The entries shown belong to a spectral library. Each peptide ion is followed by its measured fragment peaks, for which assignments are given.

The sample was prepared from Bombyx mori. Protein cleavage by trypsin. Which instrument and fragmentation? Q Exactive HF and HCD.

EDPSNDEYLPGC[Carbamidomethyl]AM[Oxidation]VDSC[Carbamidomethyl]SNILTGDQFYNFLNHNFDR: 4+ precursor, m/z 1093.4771
120.081 : 156 = imm. F,
122.649 : 49,
122.686 : 51,
126.055 : 50,
129.103 : 106,
133.044 : 59 = imm. C(cam),
133.061 : 53,
136.076 : 222 = imm. Y,
138.055 : 124,
147.113 : 49,
159.092 : 72,
175.120 : 178 = y(1),
204.088 : 84,
295.141 : 56,
299.136 : 59 = internal PSN,
315.114 : 96 = internal PGC[Carbamidomethyl],
386.150 : 63 = internal PGC[Carbamidomethyl]A,
414.163 : 161 = internal DPSN,
441.145 : 56,
469.188 : 62,
533.186 : 144 = internal PGC[Carbamidomethyl]AM[Oxidation],
543.207 : 114 = b(5),
551.259 : 89 = y(4),
632.255 : 120 = internal PGC[Carbamidomethyl]AM[Oxidation]V,
688.320 : 95 = y(5),
706.271 : 82 = internal PSNDEY,
747.283 : 155,
769.265 : 53 = b(7)-H2O,
787.276 : 79 = b(7),
802.363 : 140 = y(6),
807.878 : 48 = y(12)^2+,
819.355 : 97,
893.905 : 83 = y(14)^2+,
915.449 : 93 = y(7),
933.320 : 58 = b(8)-NH3,
944.428 : 132 = y(15)^2+,
950.340 : 246 = b(8),
1000.971 : 204 = y(16)^2+,
1045.409 : 77 = b(9)-H2O,
1046.402 : 124 = b(9)-NH3,
1051.430 : 48,
1057.511 : 53 = y(17)^2+,
1058.164 : 73,
1062.517 : 89 = y(8),
1063.423 : 798 = b(9),
1095.098 : 114,
1097.480 : 49,
1103.484 : 999 = y(28)^3+,
1114.534 : 55 = y(18)^2+,
1141.179 : 138 = y(29)^3+,
1158.050 : 90 = y(19)^2+,
1176.561 : 143 = y(9),
1195.408 : 58,
1238.072 : 59 = y(20)^2+,
1273.576 : 52,
1281.584 : 111 = y(21)^2+,
1308.502 : 88,
1330.584 : 50 = y(22)-NH3^2+,
1339.098 : 216 = y(22)^2+,
1388.632 : 96 = y(23)^2+,
1486.692 : 76 = y(11),
1614.748 : 50 = y(12),
1786.802 : 71 = y(14),
1887.848 : 63 = y(15)
Confidence in the match: 95%

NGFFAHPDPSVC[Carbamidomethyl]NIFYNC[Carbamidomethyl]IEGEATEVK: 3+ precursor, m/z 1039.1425
120.081 : 999 = imm. F,
126.055 : 189,
129.103 : 457 = y(1)-H2O,
130.087 : 208 = y(1)-NH3,
133.043 : 386 = imm. C(cam),
136.076 : 669 = imm. Y,
138.055 : 364,
143.118 : 100,
147.113 : 407 = y(1),
159.092 : 148,
168.066 : 132,
169.098 : 148,
172.072 : 118 = b(2),
175.120 : 200,
186.077 : 124,
197.129 : 99,
200.140 : 144,
204.088 : 352,
246.182 : 285 = y(2),
275.082 : 461 = internal C[Carbamidomethyl]N,
283.145 : 134,
319.141 : 260 = b(3),
375.227 : 102 = y(3),
388.166 : 176 = internal C[Carbamidomethyl]NI,
476.273 : 250 = y(4),
547.311 : 317 = y(5),
665.290 : 116 = b(12)^2+,
674.306 : 286 = b(6),
676.357 : 100 = y(6),
676.806 : 129,
722.311 : 355 = b(13)^2+,
733.375 : 639 = y(7),
764.857 : 156,
770.339 : 125 = b(14)-NH3^2+,
778.854 : 678 = b(14)^2+,
843.877 : 101 = b(15)-NH3^2+,
844.401 : 146 = y(8)-H2O,
852.389 : 329 = b(15)^2+,
862.418 : 782 = y(8),
886.388 : 368 = b(8),
933.920 : 164 = b(16)^2+,
975.505 : 442 = y(9),
1033.140 : 107 = p-H2O^3+,
1033.469 : 270 = p-NH3^3+,
1041.038 : 99,
1052.458 : 113 = b(10)-H2O,
1070.472 : 203 = b(10),
1070.959 : 136 = b(18)^2+,
1071.466 : 222 = b(18)^2+ iso1,
1135.533 : 451 = y(10),
1151.533 : 116 = b(11)-H2O,
1152.526 : 120 = b(11)-NH3,
1169.542 : 588 = b(11),
1192.023 : 119 = b(20)^2+,
1232.550 : 110 = y(11)-NH3,
1238.560 : 131,
1249.576 : 794 = y(11),
1329.566 : 181 = b(12),
1395.612 : 107 = y(12)-NH3,
1412.641 : 691 = y(12),
1443.614 : 350 = b(13),
1556.699 : 303 = b(14),
1559.709 : 689 = y(13),
1703.769 : 163 = b(15)
Confidence in the match: 99%